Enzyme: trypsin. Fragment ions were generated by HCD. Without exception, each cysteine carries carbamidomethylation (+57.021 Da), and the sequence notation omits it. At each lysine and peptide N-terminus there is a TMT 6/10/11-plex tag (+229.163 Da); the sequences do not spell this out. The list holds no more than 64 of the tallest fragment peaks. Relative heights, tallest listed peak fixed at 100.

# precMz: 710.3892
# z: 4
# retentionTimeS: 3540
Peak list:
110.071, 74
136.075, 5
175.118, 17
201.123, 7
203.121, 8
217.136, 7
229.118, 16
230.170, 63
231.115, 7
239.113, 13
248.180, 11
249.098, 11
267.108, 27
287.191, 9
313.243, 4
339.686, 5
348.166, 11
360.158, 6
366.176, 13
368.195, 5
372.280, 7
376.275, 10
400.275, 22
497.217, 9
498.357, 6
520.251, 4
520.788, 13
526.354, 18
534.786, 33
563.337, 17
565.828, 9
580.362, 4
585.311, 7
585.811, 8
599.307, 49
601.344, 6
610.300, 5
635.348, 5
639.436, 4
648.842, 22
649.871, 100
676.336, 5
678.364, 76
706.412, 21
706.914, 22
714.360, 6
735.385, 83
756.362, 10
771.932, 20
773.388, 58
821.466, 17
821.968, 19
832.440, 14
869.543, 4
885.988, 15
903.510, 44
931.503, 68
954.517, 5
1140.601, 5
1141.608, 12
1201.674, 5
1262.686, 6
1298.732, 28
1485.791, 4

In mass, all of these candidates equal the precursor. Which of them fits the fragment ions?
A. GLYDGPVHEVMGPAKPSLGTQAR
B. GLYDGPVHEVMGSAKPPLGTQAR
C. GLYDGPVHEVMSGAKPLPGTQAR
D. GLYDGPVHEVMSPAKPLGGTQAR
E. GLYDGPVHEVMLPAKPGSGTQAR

(E)
In terms of matched b and y ions, the counts are 17 for A, 17 for B, 17 for C, 17 for D and 24 for E.

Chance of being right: 0.99
Matched peaks: {"immonium H": 110.071, "immonium Y": 136.075, "y1": 175.118, "int. EV-CO": 201.123, "int. VM-CO": 203.121, "int. EV": 229.118, "whole tag": 230.170, "int. VM": 231.115, "int. HE-CO": 239.113, "int. HE-H2O": 249.098, "int. HE": 267.108, "b1": 287.191, "int. VHE-H2O": 348.166, "int. EVM": 360.158, "int. VHE": 366.176, "a2": 372.280, "b2": 400.275, "int. HEVM": 497.217, "int. PAK": 526.354, "b8++": 534.786, "b3": 563.337, "y9++": 565.828, "b9++": 599.307, "y10++": 601.344, "int. LPAK": 639.436, "b10++": 648.842, "y11++": 649.871, "y7": 676.336, "b4": 678.364, "y12++": 706.412, "y12++ iso1": 706.914, "b11++": 714.360, "b5": 735.385, "y8-NH3": 756.362, "y13++": 771.932, "y8": 773.388, "y14++": 821.466, "y14++ iso1": 821.968, "b6": 832.440, "y15++": 885.988, "a7": 903.510, "b7": 931.503, "y16++": 954.517, "y10": 1201.674, "y11": 1298.732}